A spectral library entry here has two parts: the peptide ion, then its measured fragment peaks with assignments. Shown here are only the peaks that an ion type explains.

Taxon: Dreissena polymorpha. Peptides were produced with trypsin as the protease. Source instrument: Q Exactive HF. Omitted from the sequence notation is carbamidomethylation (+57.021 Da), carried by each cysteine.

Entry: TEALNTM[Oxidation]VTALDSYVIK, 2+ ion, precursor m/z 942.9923
  130.086 <16> <y(1)-NH3>
  136.076 <40> <Y immonium>
  147.113 <30> <y(1)>
  173.128 <14> <internal VT-CO>
  185.128 <12> <internal AL>
  201.124 <15> <internal VT>
  203.103 <23> <a(2)>
  213.087 <5> <b(2)-H2O>
  216.097 <16> <internal NT>
  228.134 <6> <internal LN>
  231.098 <80> <b(2)>
  249.092 <5> <internal TM[Oxidation]>
  251.103 <5> <internal SY>
  260.196 <18> <y(2)>
  284.124 <6> <b(3)-H2O>
  299.171 <5> <internal ALN>
  302.135 <100> <b(3)>
  348.159 <4> <internal TM[Oxidation]V>
  359.265 <12> <y(3)>
  522.329 <5> <y(4)>
  609.362 <26> <y(5)>
  837.470 <15> <y(7)>
  908.502 <17> <y(8)>
  1009.556 <52> <y(9)>
  1108.623 <30> <y(10)>
  1255.651 <12> <y(11)>
  1292.701 <6> <y(12)-CH4SO>
  1470.750 <6> <y(13)>
Confidence: 90%

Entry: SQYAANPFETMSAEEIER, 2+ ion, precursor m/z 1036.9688
  175.119 <17> <y(1)>
  207.112 <7> <internal YA-CO>
  216.098 <47> <b(2)>
  235.107 <15> <internal YA>
  292.128 <3> <internal QY>
  304.160 <4> <y(2)>
  306.145 <3> <internal YAA>
  361.149 <3> <b(3)-H2O>
  363.165 <3> <internal QYA>
  374.171 <2> <internal PFE>
  379.161 <24> <b(3)>
  391.164 <2> <internal TMSA>
  417.245 <3> <y(3)>
  432.182 <7> <b(4)-H2O>
  450.197 <10> <b(4)>
  521.233 <3> <b(5)>
  546.286 <10> <y(4)>
  618.252 <4> <b(6)-NH3>
  675.332 <3> <y(5)>
  746.373 <3> <y(6)>
  833.398 <11> <y(7)>
  964.437 <11> <y(8)>
  1065.485 <29> <y(9)>
  1176.524 <4> <y(10)-H2O>
  1194.521 <16> <y(10)>
  1324.584 <3> <y(11)-NH3>
  1341.592 <11> <y(11)>
  1420.642 <4> <y(12)-H2O>
  1438.654 <100> <y(12)>
  1535.665 <4> <y(13)-NH3>
  1552.691 <23> <y(13)>
  1623.740 <16> <y(14)>
  1694.782 <7> <y(15)>
  1857.830 <3> <y(16)>
Confidence: 99%